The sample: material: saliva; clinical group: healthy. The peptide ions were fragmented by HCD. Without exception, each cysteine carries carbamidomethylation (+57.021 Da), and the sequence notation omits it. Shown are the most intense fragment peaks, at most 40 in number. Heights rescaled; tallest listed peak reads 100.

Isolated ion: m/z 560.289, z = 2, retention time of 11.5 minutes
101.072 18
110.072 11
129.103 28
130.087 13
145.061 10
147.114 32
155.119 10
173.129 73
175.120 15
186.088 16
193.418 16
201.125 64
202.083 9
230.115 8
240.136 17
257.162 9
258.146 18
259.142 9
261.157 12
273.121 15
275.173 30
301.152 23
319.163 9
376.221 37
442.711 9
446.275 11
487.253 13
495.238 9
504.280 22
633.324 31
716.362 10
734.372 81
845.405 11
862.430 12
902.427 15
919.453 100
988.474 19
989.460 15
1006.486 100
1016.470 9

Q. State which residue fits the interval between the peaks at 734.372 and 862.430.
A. Measured gap 128.058 versus residue mass 128.059: a match to glutamine (Q).

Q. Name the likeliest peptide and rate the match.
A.
1. LSGQTEQTQK [near certain, 99%]

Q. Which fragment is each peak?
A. [(101.072, "imm. Q"), (129.103, "y1-H2O"), (130.087, "y1-NH3"), (145.061, "SG internal"), (147.114, "y1"), (173.129, "a2"), (186.088, "GQ internal"), (201.125, "b2"), (230.115, "QT internal"), (240.136, "b3-H2O"), (257.162, "y2-H2O"), (258.146, "b3"), (273.121, "SGQ internal"), (275.173, "y2"), (376.221, "y3"), (487.253, "b5"), (495.238, "y9-NH3++"), (504.280, "y4"), (633.324, "y5"), (716.362, "y6-H2O"), (734.372, "y6"), (845.405, "b8"), (862.430, "y7"), (902.427, "y8-NH3"), (919.453, "y8"), (988.474, "y9-H2O"), (989.460, "y9-NH3"), (1006.486, "y9")]

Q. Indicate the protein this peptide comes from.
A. Cornulin (CRNN, Q9UBG3), residues 185 to 194.

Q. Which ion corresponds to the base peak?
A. The ion y8 accounts for m/z 919.453: the last 8 residues (GQTEQTQK), charge 1+.